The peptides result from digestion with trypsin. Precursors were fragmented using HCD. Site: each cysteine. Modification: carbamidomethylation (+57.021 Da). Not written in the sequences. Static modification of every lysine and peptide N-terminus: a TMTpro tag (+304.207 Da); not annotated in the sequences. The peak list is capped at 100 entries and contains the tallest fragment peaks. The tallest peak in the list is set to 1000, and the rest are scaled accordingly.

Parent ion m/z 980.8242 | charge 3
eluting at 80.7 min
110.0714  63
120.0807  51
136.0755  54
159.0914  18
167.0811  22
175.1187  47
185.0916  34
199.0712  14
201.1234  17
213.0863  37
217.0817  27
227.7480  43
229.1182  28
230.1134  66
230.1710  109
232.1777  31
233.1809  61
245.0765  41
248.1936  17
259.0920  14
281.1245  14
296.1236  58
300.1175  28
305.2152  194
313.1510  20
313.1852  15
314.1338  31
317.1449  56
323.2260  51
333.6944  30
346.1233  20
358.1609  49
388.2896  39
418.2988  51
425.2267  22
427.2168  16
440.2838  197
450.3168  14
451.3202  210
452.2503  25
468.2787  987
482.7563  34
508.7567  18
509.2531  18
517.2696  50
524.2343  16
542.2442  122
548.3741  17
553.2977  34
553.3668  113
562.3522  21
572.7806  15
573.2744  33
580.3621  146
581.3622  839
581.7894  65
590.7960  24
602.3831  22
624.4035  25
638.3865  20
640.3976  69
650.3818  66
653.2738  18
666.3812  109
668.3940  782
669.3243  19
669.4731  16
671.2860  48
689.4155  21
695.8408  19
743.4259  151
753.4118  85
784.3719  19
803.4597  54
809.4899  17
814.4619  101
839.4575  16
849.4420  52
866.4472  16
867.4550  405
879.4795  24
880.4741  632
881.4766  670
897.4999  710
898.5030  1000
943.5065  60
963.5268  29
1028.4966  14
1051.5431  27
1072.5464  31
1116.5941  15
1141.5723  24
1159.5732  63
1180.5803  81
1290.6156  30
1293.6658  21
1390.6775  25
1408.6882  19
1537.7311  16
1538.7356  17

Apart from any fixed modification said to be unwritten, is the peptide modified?
Yes, this peptide carries oxidation on M1.

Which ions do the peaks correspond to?
immonium Y at 136.0755, whole tag at 305.2152, y1 at 451.3202, b1 at 452.2503, b2 at 553.2977, y2-H2O at 562.3522, y2 at 580.3621, b3-CH4SO at 602.3831, a3 at 638.3865, b3 at 666.3812, b4-CH4SO at 689.4155, y3 at 743.4259, b4 at 753.4118, b5-CH4SO at 803.4597, y4 at 814.4619, a5 at 839.4575, b5-H2O at 849.4420, b5 at 867.4550, y5 at 943.5065, y15-H2O²⁺ at 1028.4966, b7 at 1051.5431, y6 at 1072.5464, y7-H2O at 1141.5723, y7 at 1159.5732, b8 at 1180.5803, y8 at 1290.6156, b9 at 1293.6658, b10-H2O at 1390.6775, b10 at 1408.6882, b11 at 1537.7311, b11 iso1 at 1538.7356

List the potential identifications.
M[+15.9949]TLSNPSELDELMSEEAYEK (highly likely, 90%)

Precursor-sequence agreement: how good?
Calculated m/z 980.8165 implies an error of +7.8 ppm.